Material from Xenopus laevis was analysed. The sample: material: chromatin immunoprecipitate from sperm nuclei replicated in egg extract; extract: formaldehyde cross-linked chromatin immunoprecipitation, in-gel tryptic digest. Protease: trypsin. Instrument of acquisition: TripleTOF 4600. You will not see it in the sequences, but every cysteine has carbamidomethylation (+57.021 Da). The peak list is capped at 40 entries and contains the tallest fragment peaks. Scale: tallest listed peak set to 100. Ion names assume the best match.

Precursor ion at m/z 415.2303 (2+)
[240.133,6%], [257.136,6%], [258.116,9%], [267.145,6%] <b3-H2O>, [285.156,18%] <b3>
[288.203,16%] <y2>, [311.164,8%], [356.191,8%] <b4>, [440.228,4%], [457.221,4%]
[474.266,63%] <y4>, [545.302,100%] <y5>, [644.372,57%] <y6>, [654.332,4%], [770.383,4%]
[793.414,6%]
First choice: ANVAGEIR
Est. probability: 0.99
Modified residues: none; Error: +0.8 ppm; Share of listed intensity explained: 84%; Backbone bonds with an ion: 4 of 7